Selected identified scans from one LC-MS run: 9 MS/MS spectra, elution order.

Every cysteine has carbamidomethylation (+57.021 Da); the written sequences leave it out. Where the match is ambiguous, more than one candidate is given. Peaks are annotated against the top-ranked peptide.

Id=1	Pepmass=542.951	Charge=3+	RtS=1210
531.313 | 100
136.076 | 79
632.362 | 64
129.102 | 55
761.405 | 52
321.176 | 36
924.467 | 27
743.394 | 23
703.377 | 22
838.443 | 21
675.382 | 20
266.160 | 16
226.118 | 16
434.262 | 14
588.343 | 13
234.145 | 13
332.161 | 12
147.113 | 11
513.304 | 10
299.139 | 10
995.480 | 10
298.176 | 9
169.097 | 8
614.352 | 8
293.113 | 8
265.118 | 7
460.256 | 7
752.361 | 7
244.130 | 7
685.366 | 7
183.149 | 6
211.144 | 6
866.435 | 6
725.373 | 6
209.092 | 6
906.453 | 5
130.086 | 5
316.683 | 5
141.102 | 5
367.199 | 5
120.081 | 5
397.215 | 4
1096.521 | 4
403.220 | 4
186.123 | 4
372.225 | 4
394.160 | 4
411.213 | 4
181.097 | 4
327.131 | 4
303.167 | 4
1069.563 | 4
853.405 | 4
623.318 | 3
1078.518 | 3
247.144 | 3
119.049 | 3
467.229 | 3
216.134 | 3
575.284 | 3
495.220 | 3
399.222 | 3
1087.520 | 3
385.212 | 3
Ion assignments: 531.313 is y(5) | 136.076 is immonium Y | 632.362 is y(6) | 129.102 is y(1)-H2O | 761.405 is y(7) | 321.176 is y(3) | 924.467 is y(8) | 743.394 is y(7)-H2O | 703.377 is b(6) | 838.443 is a(7) | 675.382 is a(6) | 266.160 is y(5)++ | 226.118 is b(2)-H2O | 434.262 is y(4) | 234.145 is y(2) | 332.161 is int(PAY) | 147.113 is y(1) | 513.304 is y(5)-H2O | 299.139 is int(YY-CO) | 995.480 is b(8) | 298.176 is int(PLS) | 169.097 is int(PA) | 614.352 is y(6)-H2O | 293.113 is int(YE) | 265.118 is int(YE-CO) | 460.256 is int(KPAY) | 244.130 is b(2) | 685.366 is b(6)-H2O | 183.149 is int(PL-CO) | 211.144 is int(PL) | 866.435 is b(7) | 906.453 is y(8)-H2O | 130.086 is y(1)-NH3 | 316.683 is y(6)++ | 141.102 is int(PA-CO) | 1096.521 is b(9) | 372.225 is b(3) | 394.160 is int(YET) | 327.131 is int(YY) | 303.167 is y(3)-H2O | 1078.518 is b(9)-H2O | 216.134 is a(2) | 495.220 is int(PAYY) | 399.222 is int(TPLS) | 1087.520 is y(9)
Proposed sequence: DKKPAYYETPLSSK
P(correct): 99%
PTMs: none
Monoisotopic mass: 1625.8301 Da
Protein: Glucose-methanol-choline oxidoreductase N-terminal domain-containing protein (SMACR_05626, A0A8S8ZNN4)
Residues: 248-261
Species: Sordaria macrospora
Precursor neutral mass: 1625.831 Da

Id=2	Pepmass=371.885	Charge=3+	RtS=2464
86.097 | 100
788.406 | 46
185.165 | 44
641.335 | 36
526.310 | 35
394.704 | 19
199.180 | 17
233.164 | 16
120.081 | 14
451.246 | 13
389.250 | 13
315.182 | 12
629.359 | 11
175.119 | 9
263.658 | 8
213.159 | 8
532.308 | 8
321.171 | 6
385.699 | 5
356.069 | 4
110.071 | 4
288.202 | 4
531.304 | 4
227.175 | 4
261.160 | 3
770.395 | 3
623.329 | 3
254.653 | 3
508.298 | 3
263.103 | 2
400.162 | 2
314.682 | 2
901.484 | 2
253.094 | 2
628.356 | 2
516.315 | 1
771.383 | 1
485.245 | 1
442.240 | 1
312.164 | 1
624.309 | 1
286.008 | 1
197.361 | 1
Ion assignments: 86.097 is immonium L/I | 788.406 is y(6) | 185.165 is a(2) | 641.335 is y(5) | 526.310 is y(4) | 394.704 is y(6)++ | 199.180 is int(II-CO) | 233.164 is int(IF-CO) | 120.081 is immonium F | 451.246 is y(7)++ | 389.250 is y(3) | 175.119 is y(1) | 263.658 is y(4)++ | 213.159 is b(2) | 321.171 is y(5)++ | 385.699 is y(6)-H2O++ | 110.071 is immonium H | 288.202 is y(2) | 227.175 is int(II) | 261.160 is int(IF) | 770.395 is y(6)-H2O | 623.329 is y(5)-H2O | 254.653 is y(4)-H2O++ | 508.298 is y(4)-H2O | 263.103 is int(FD) | 400.162 is int(FDH) | 901.484 is y(7) | 253.094 is int(DH) | 771.383 is y(6)-NH3 | 442.240 is y(7)-H2O++ | 312.164 is y(5)-H2O++ | 624.309 is y(5)-NH3
Proposed sequence: VIIFDHTIR
P(correct): 99%
PTMs: none
Monoisotopic mass: 1112.6342 Da
Protein: 7alpha-cephem-methoxylase P8 chain (SMACR_02342, A0A8S8ZXA4)
Residues: 127-135
Species: Sordaria macrospora
Precursor neutral mass: 1112.633 Da

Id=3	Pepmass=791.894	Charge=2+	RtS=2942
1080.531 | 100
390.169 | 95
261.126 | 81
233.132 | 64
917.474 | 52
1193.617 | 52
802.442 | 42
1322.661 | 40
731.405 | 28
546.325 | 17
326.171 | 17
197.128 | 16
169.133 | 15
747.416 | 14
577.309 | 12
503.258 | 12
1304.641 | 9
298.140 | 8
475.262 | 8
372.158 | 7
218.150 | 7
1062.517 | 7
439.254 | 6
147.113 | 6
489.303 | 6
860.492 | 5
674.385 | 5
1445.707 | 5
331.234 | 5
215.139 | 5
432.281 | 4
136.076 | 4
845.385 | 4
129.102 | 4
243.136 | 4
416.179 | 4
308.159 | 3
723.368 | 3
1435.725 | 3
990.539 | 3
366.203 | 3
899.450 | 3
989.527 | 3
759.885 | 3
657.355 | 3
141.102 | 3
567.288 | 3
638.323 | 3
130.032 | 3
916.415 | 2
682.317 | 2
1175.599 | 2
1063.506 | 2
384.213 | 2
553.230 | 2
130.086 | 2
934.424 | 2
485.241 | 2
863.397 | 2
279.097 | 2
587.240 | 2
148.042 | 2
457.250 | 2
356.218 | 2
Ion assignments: 1080.531 is y(11) | 390.169 is b(3) | 261.126 is b(2) | 233.132 is a(2) | 917.474 is y(10) | 1193.617 is y(12) | 802.442 is y(9) | 1322.661 is y(13) | 731.405 is y(8) | 546.325 is y(6) | 326.171 is b(3)-CH4SO | 197.128 is b(2)-CH4SO | 503.258 is b(4) | 1304.641 is y(13)-H2O | 475.262 is a(4) | 372.158 is b(3)-H2O | 218.150 is y(2) | 1062.517 is y(11)-H2O | 439.254 is b(4)-CH4SO | 147.113 is y(1) | 489.303 is y(5) | 674.385 is y(7) | 331.234 is y(3) | 215.139 is int(TL) | 432.281 is y(4) | 136.076 is immonium Y | 129.102 is y(1)-H2O | 243.136 is int(LE) | 366.203 is y(8)++ | 899.450 is y(10)-H2O | 657.355 is y(7)-NH3 | 1175.599 is y(12)-H2O | 1063.506 is y(11)-NH3 | 130.086 is y(1)-NH3 | 485.241 is b(4)-H2O | 279.097 is int(YD) | 356.218 is int(LEI)
Proposed sequence: M(ox)LEIYDAGQGGTLAK
P(correct): 99%
PTMs: oxidation on M1
Monoisotopic mass: 1581.7709 Da
Protein: Uncharacterized protein (SMACR_04390, A0A8S8ZSW1)
Residues: 277-291
Species: Sordaria macrospora
Precursor neutral mass: 1581.773 Da

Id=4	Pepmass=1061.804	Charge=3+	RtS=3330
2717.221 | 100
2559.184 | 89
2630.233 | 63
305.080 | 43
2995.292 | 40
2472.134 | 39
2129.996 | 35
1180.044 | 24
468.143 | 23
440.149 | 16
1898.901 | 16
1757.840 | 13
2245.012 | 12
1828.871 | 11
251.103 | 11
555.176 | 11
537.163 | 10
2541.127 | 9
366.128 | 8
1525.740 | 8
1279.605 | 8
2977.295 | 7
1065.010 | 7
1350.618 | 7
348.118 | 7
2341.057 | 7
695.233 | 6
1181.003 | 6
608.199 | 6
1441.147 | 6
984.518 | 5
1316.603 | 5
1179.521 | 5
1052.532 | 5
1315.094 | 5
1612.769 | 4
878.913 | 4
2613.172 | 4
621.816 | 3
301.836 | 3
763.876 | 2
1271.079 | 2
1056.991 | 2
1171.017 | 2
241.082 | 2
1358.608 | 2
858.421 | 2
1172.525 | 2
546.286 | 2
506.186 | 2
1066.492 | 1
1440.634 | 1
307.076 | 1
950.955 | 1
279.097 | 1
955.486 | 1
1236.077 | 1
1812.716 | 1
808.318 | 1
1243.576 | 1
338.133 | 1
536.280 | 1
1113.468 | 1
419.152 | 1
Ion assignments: 305.080 is b(2) | 468.143 is b(3) | 440.149 is a(3) | 1898.901 is y(19) | 555.176 is b(4) | 537.163 is b(4)-H2O | 2541.127 is y(25)-NH3 | 366.128 is int(DYS) | 1525.740 is y(14) | 1279.605 is y(25)++ | 2977.295 is y(29)-NH3 | 1065.010 is y(21)++ | 348.118 is int(DYS-H2O) | 2341.057 is y(23)-NH3 | 695.233 is b(6)-H2O | 608.199 is b(5)-H2O | 984.518 is y(9) | 1179.521 is y(23)++ | 1315.094 is y(26)++ | 1612.769 is y(15) | 878.913 is y(17)++ | 621.816 is y(12)++ | 1271.079 is y(25)-NH3++ | 1171.017 is y(23)-NH3++ | 241.082 is b(2)-CH4SO | 1358.608 is y(27)++ | 1236.077 is y(24)++ | 808.318 is b(7)-H2O | 536.280 is y(10)++
Proposed sequence: (ac)-M(ox)DYSASINDTEAAGSSPWGNSPSSSPRPTR
P(correct): 90%
PTMs: acetylation on the N-terminus and oxidation on M1
Monoisotopic mass: 3182.3847 Da
Protein: Vacuolar protein sorting-associated protein 17 (SMACR_07366, A0A8S8ZS11)
Residues: 1-30
Species: Sordaria macrospora
Precursor neutral mass: 3182.390 Da

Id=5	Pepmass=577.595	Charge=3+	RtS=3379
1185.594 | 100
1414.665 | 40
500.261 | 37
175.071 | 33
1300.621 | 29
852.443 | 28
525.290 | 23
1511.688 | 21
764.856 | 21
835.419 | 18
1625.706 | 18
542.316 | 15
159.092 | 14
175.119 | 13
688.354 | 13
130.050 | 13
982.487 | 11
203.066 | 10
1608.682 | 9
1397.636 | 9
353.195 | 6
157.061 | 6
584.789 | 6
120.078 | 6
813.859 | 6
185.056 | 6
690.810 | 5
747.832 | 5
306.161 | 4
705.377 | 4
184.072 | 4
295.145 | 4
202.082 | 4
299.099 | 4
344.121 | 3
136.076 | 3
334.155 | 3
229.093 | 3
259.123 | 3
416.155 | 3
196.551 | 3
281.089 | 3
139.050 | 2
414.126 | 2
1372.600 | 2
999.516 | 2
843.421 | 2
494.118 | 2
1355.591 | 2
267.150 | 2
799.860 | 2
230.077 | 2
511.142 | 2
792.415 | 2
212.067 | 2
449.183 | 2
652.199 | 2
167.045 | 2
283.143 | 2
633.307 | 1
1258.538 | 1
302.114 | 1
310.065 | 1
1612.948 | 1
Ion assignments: 1185.594 is y(8) | 1414.665 is y(10) | 500.261 is y(7)++ | 175.071 is a(2) | 1300.621 is y(9) | 852.443 is y(6) | 525.290 is y(4)-NH3 | 1511.688 is y(11)-NH3 | 764.856 is y(11)++ | 835.419 is y(6)-NH3 | 542.316 is y(4) | 159.092 is immonium W | 175.119 is y(1) | 688.354 is y(5)-NH3 | 982.487 is y(7)-NH3 | 203.066 is b(2) | 1397.636 is y(10)-NH3 | 353.195 is y(5)++ | 584.789 is y(8)-NH3++ | 185.056 is b(2)-H2O | 306.161 is int(WF-CO) | 705.377 is y(5) | 184.072 is int(SN-H2O) | 295.145 is int(FF) | 202.082 is int(SN) | 299.099 is b(3)-H2O | 344.121 is int(NND) | 136.076 is immonium Y | 334.155 is int(WF) | 229.093 is int(NN) | 416.155 is int(NDW) | 414.126 is b(4)-NH3 | 999.516 is y(7) | 267.150 is int(FF-CO) | 799.860 is y(12)-NH3++ | 230.077 is int(ND) | 449.183 is int(DWF) | 302.114 is int(DW)
Proposed sequence: DSNNDWFFYPNRR
P(correct): 99%
PTMs: none
Monoisotopic mass: 1729.7597 Da
Protein: Dolichyl-phosphate-mannose--protein mannosyltransferase (SMACR_02375, A0A8S8ZR10)
Residues: 387-399
Species: Sordaria macrospora
Precursor neutral mass: 1729.763 Da

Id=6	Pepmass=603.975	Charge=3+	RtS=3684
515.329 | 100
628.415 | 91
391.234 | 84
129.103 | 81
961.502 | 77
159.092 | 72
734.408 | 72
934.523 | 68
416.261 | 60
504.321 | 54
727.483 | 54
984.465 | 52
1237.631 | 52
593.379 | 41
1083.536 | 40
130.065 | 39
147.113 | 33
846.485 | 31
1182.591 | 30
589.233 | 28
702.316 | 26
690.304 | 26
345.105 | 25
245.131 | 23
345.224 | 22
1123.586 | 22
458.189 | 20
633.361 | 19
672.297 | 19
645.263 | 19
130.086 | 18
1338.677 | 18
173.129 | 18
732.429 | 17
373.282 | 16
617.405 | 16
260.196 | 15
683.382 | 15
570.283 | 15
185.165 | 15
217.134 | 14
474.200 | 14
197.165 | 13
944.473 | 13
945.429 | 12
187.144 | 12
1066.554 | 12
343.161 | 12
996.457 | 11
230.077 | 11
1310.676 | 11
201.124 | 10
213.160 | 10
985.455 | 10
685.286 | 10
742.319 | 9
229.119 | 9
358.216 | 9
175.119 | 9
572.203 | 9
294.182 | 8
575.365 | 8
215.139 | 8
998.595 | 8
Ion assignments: 391.234 is y(3) | 129.103 is y(1)-H2O | 159.092 is immonium W | 734.408 is y(6) | 934.523 is y(8) | 504.321 is y(4) | 147.113 is y(1) | 690.304 is b(7) | 458.189 is b(5)-NH3 | 633.361 is y(5) | 672.297 is b(7)-H2O | 130.086 is y(1)-NH3 | 294.182 is y(2)
Proposed sequence: SSDKGNTWSITELPFK
P(correct): 99%
PTMs: none
Monoisotopic mass: 1808.8945 Da
Protein: CBM1 domain-containing protein (SMACR_06979, A0A8S8ZFE6)
Residues: 119-134
Species: Sordaria macrospora
Precursor neutral mass: 1808.903 Da
Further peaks fit a co-eluting peptide: GGKPETLEGDVVLVAIGR (3+), giving 175.119 is y(1) | 345.224 is y(3) | 416.261 is y(4) | 515.329 is y(5) | 628.415 is y(6) | 727.483 is y(7) | 984.465 is b(10) | 998.595 is y(10) | 1083.536 is b(11)

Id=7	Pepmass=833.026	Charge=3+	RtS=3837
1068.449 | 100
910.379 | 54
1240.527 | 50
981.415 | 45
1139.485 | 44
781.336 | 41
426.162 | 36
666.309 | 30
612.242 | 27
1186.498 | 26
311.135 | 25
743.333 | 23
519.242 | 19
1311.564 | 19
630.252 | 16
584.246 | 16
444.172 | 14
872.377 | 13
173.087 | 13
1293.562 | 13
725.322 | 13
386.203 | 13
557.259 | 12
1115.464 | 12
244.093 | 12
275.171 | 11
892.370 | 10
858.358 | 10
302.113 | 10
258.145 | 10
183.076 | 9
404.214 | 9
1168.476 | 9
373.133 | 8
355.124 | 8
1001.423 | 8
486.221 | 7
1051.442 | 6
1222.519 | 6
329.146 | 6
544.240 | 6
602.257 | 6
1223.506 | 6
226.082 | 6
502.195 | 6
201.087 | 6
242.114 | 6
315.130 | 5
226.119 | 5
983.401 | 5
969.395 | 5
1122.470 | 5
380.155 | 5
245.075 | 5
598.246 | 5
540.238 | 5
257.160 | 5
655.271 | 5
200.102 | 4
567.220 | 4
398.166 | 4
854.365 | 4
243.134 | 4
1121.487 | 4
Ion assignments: 1068.449 is y(9) | 910.379 is y(7) | 1240.527 is y(11) | 981.415 is y(8) | 1139.485 is y(10) | 781.336 is y(6) | 426.162 is b(4)-H2O | 666.309 is y(5) | 612.242 is b(5)-H2O | 1186.498 is b(10) | 311.135 is b(3)-H2O | 743.333 is b(6) | 519.242 is y(4) | 1311.564 is y(12) | 630.252 is b(5) | 444.172 is b(4) | 872.377 is b(7) | 1293.562 is y(12)-H2O | 725.322 is b(6)-H2O | 386.203 is y(3)-H2O | 1115.464 is b(9) | 244.093 is int(QD) | 275.171 is y(2) | 892.370 is y(7)-H2O | 302.113 is int(DW) | 258.145 is y(2)-NH3 | 183.076 is b(2)-H2O | 404.214 is y(3) | 373.133 is int(EEN) | 355.124 is int(EEN-H2O) | 1001.423 is b(8) | 486.221 is int(LEEN) | 1222.519 is y(11)-H2O | 329.146 is b(3) | 544.240 is int(DWLE) | 602.257 is a(5) | 1223.506 is y(11)-NH3 | 201.087 is b(2) | 315.130 is int(AQD) | 983.401 is b(8)-H2O | 245.075 is int(ED) | 257.160 is y(2)-H2O | 200.102 is int(AQ) | 854.365 is b(7)-H2O | 243.134 is int(LE)
Proposed sequence: EAQDWLEENAATASAEDFDEQK
P(correct): 99%
PTMs: none
Monoisotopic mass: 2496.0565 Da
Protein: Endoplasmic reticulum chaperone BiP (SMACR_06157, A0A8S8ZYZ2)
Residues: 610-631
Species: Sordaria macrospora
Precursor neutral mass: 2496.056 Da

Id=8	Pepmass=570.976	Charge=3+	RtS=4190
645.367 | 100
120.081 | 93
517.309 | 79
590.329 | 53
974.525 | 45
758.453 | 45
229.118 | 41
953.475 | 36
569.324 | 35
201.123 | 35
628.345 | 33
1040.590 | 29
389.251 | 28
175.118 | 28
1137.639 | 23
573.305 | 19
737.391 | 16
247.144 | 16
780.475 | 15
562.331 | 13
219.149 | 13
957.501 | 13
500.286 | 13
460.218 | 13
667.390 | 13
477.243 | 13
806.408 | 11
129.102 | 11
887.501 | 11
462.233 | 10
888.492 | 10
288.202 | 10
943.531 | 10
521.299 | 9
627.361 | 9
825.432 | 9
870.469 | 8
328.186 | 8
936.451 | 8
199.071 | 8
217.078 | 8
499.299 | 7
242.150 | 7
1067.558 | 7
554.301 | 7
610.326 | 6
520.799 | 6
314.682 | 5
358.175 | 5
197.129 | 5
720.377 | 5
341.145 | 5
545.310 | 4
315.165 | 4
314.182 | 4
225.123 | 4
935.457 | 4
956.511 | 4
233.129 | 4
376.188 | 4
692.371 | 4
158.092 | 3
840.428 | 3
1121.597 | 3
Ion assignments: 645.367 is y(5) | 120.081 is immonium F | 517.309 is y(4) | 590.329 is b(5) | 974.525 is y(8) | 758.453 is y(6) | 953.475 is b(8) | 628.345 is y(5)-NH3 | 389.251 is y(3) | 175.118 is y(1) | 573.305 is b(5)-NH3 | 737.391 is b(6) | 562.331 is a(5) | 957.501 is y(8)-NH3 | 500.286 is y(4)-NH3 | 460.218 is b(4)-NH3 | 477.243 is b(4) | 887.501 is y(7) | 462.233 is int(FSNI) | 288.202 is y(2) | 627.361 is y(5)-H2O | 870.469 is y(7)-NH3 | 936.451 is b(8)-NH3 | 499.299 is y(4)-H2O | 242.150 is int(LQ) | 720.377 is b(6)-NH3 | 315.165 is int(SNI) | 314.182 is y(5)-H2O++ | 935.457 is b(8)-H2O | 956.511 is y(8)-H2O | 158.092 is y(1)-NH3 | 1121.597 is y(9)
Proposed sequence: KFSNIFSELQQTLR
P(correct): 99%
PTMs: none
Monoisotopic mass: 1709.9101 Da
Protein: Phospho-2-dehydro-3-deoxyheptonate aldolase (SMACR_04834, A0A8S8ZV66)
Residues: 387-400
Species: Sordaria macrospora
Precursor neutral mass: 1709.906 Da

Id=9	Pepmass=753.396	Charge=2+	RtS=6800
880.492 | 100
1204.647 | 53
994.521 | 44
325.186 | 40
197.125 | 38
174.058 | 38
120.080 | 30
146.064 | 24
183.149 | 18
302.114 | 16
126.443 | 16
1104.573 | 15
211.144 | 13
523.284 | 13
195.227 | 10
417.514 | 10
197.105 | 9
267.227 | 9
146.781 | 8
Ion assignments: 880.492 is y(8) | 1204.647 is y(11) | 994.521 is y(9) | 325.186 is int(PLN) | 174.058 is b(1) | 120.080 is immonium F | 146.064 is a(1) | 183.149 is int(PL-CO) | 302.114 is b(2) | 211.144 is int(PL) | 523.284 is y(5)
Proposed sequence: (ac)-MQPLNPFLSAFAK
P(correct): 90%
PTMs: acetylation on the N-terminus
Monoisotopic mass: 1504.7748 Da
Protein: VPS9 domain-containing protein (SMACR_04942, A0A8S8ZCM2)
Residues: 1-13
Species: Sordaria macrospora
Precursor neutral mass: 1504.777 Da

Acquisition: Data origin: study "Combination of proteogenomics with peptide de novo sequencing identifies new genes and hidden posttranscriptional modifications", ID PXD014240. organism=Sordaria macrospora. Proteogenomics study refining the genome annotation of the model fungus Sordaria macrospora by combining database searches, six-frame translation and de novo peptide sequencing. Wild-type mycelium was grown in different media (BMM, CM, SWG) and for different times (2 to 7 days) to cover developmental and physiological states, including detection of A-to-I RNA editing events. Sample conditions: strain: R19027 (wild type); genotype: wild type; genome: PRJNA391581; material: mycelium; time: 7 days; medium: BMM liquid medium; method: trypsin digestion, pH 8. Digest: trypsin.